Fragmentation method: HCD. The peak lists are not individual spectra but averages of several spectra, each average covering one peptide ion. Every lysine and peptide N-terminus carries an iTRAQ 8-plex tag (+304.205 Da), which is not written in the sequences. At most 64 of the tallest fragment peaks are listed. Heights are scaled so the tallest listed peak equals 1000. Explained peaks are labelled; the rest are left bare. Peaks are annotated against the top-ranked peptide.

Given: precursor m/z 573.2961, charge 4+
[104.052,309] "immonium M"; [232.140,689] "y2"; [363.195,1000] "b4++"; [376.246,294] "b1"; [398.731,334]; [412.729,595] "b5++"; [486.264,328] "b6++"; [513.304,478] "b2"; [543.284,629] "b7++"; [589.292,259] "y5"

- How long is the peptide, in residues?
  Number of residues: 17.

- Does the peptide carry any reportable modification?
  No, none.

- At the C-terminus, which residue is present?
  Arginine (R).

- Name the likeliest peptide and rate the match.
  1. AHPDVFNMMLQILEDGR, 0.99

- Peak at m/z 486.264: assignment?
  The peak at m/z 486.264 is b6++: the first 6 residues (AHPDVF), charge 2+.

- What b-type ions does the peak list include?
  b1, b2, b4, b5, b6 and b7.

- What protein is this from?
  Chaperone protein ClpC1, chloroplastic (CLPC1, Q9FI56), residues 722 to 738 (shared; other genes: 1).